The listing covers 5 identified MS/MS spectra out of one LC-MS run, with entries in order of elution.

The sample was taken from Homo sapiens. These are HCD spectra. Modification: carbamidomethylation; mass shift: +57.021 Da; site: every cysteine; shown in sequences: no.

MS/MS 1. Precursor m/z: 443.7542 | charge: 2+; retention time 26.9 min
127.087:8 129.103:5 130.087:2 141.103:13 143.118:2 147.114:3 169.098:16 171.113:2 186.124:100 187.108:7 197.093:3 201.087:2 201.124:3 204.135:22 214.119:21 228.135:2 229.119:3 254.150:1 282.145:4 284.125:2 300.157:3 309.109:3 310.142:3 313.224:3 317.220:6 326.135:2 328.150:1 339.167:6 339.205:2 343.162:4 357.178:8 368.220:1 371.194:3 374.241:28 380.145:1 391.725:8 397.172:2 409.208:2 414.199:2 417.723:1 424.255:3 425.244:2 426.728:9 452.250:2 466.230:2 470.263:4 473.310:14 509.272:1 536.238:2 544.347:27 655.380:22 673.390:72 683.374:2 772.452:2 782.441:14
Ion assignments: 147.114 -> y1, 204.135 -> y2, 317.220 -> y3, 374.241 -> y4, 473.310 -> y5, 544.347 -> y6, 673.390 -> y7, 772.452 -> y8, 214.119 -> b2, 343.162 -> b3, 414.199 -> b4, 683.374 -> b7, 129.103 -> y1-H2O, 130.087 -> y1-NH3, 187.108 -> y2-NH3, 655.380 -> y7-H2O, 197.093 -> b2-NH3, 326.135 -> b3-NH3, 397.172 -> b4-NH3, 186.124 -> a2, 143.118 -> int AV-CO, 171.113 -> int AV, 201.087 -> int EA, 201.124 -> int VE-CO, 228.135 -> int AVG, 229.119 -> int VE, 282.145 -> int VEA-H2O, 300.157 -> int VEA, 357.178 -> int EAVG
Likeliest peptide: NVEAVGIGK, confident
Precursor error: +2.1 ppm; Protein match: DNA-directed RNA polymerase III subunit RPC7-like (POLR3GL, Q9BT43); Residues: 18-26; Neutral mass: 885.494 Da

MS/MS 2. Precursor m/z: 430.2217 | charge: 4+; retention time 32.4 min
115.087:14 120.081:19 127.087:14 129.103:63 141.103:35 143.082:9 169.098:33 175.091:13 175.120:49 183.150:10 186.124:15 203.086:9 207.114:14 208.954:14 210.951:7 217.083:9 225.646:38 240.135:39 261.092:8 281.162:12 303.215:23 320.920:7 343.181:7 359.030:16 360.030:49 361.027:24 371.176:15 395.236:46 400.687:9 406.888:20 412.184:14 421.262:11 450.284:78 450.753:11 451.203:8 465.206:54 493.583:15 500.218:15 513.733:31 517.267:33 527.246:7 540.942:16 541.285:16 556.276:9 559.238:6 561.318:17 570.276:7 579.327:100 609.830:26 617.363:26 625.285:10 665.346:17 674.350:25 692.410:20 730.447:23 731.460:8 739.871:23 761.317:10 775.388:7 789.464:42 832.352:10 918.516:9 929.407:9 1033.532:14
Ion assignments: 175.120 -> y1, 303.215 -> y2, 450.284 -> y3, 225.646 -> y3 2+, 579.327 -> y4, 692.410 -> y5, 789.464 -> y6, 395.236 -> y6 2+, 918.516 -> y7, 1033.532 -> y8, 517.267 -> y8 2+, 609.830 -> y10 2+, 406.888 -> y10 3+, 674.350 -> y11 2+, 739.871 -> y12 2+, 493.583 -> y12 3+, 775.388 -> y13 2+, 540.942 -> y14 3+, 169.098 -> b2, 240.135 -> b3, 371.176 -> b4, 500.218 -> b5, 400.687 -> b8 2+, 929.407 -> b9, 465.206 -> b9 2+, 513.733 -> b10 2+, 570.276 -> b11 2+, 561.318 -> y4-H2O, 281.162 -> y4-H2O 2+, 450.753 -> y7-H2O 2+, 665.346 -> y11-H2O 2+, 141.103 -> a2, 343.181 -> a4, 115.087 -> int AA-CO, 143.082 -> int AA, 175.091 -> int AM-CO, 186.124 -> int GK, 203.086 -> int AM, 261.092 -> int ME, 120.081 -> imm F
Likeliest peptide: PAAMEGKDEPLEFKR, confident
Precursor error: +4.2 ppm; Protein match: DNA-directed RNA polymerase III subunit RPC1 (POLR3A, O14802); Residues: 909-923; Neutral mass: 1716.858 Da

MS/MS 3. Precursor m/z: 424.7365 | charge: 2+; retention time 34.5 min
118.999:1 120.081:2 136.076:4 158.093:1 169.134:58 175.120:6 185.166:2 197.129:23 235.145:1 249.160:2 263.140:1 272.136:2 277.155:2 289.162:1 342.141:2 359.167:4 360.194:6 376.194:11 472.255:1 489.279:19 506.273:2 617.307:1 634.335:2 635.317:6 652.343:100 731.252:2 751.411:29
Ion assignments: 175.120 -> y1, 289.162 -> y2, 376.194 -> y3, 489.279 -> y4, 652.343 -> y5, 751.411 -> y6, 197.129 -> b2, 360.194 -> b3, 158.093 -> y1-NH3, 272.136 -> y2-NH3, 359.167 -> y3-NH3, 472.255 -> y4-NH3, 634.335 -> y5-H2O, 635.317 -> y5-NH3, 169.134 -> a2, 235.145 -> int VY-CO, 249.160 -> int YL-CO, 263.140 -> int VY, 277.155 -> int YL, 136.076 -> imm Y
Likeliest peptide: PVYLSNR, confident
Precursor error: +3.8 ppm; Protein match: DNA-directed RNA polymerase III subunit RPC1 (POLR3A, O14802); Residues: 688-694; Neutral mass: 847.458 Da

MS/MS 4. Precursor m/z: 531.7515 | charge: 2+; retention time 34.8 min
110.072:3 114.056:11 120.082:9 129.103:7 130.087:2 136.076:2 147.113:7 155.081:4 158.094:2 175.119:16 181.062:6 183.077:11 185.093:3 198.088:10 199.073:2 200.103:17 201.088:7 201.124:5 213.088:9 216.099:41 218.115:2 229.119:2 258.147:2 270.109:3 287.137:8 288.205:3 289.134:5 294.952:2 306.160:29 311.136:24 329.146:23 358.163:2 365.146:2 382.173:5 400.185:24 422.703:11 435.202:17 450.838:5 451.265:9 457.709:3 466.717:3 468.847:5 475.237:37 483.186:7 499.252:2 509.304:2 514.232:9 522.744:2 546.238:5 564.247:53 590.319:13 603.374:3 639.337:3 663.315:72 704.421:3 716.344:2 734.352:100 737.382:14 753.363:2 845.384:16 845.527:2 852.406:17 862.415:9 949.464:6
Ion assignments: 175.119 -> y1, 306.160 -> y2, 435.202 -> y3, 564.247 -> y4, 663.315 -> y5, 734.352 -> y6, 862.415 -> y7, 114.056 -> b1, 201.088 -> b2, 329.146 -> b3, 400.185 -> b4, 499.252 -> b5, 158.094 -> y1-NH3, 289.134 -> y2-NH3, 546.238 -> y4-H2O, 716.344 -> y6-H2O, 845.384 -> y7-NH3, 422.703 -> y7-H2O 2+, 466.717 -> y8-NH3 2+, 183.077 -> b2-H2O, 311.136 -> b3-H2O, 382.173 -> b4-H2O, 522.744 -> precursor-H2O 2+, 198.088 -> int SQ-H2O, 200.103 -> int QA, 201.124 -> int VE-CO, 216.099 -> int SQ, 229.119 -> int VE, 287.137 -> int SQA, 358.163 -> int VEE
Likeliest peptide: [Acetyl]-ASQAVEEMR, confident
Precursor error: +6.9 ppm; Protein match: DNA-directed RNA polymerases I and III subunit RPAC1 (POLR1C, O15160); Residues: 3-11; Neutral mass: 1061.488 Da

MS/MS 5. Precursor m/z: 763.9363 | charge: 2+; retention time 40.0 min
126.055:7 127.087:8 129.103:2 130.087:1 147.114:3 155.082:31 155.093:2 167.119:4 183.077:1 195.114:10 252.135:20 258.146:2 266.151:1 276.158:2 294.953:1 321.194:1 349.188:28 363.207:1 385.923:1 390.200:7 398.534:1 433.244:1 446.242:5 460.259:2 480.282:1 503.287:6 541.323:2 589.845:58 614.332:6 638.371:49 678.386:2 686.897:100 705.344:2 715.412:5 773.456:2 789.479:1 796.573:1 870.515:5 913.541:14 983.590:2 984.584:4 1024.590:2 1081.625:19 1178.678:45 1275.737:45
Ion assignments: 147.114 -> y1, 276.158 -> y2, 390.200 -> y3, 503.287 -> y4, 913.541 -> y8, 984.584 -> y9, 1081.625 -> y10, 541.323 -> y10 2+, 1178.678 -> y11, 589.845 -> y11 2+, 1275.737 -> y12, 638.371 -> y12 2+, 686.897 -> y13 2+, 715.412 -> y14 2+, 155.082 -> b2, 252.135 -> b3, 349.188 -> b4, 446.242 -> b5, 614.332 -> b7, 1024.590 -> b11, 129.103 -> y1-H2O, 130.087 -> y1-NH3, 258.146 -> y2-H2O, 678.386 -> y13-NH3 2+, 127.087 -> a2, 321.194 -> a4, 167.119 -> int PP-CO, 195.114 -> int PP, 266.151 -> int PPA, 363.207 -> int PPPA, 460.259 -> int PPPPA, 480.282 -> int PAPTL
Likeliest peptide: PGPPPPAPTLVINEK, confident
Precursor error: +5.0 ppm; Protein match: DNA-directed RNA polymerase III subunit RPC3 (POLR3C, Q9BUI4); Residues: 171-185; Neutral mass: 1525.858 Da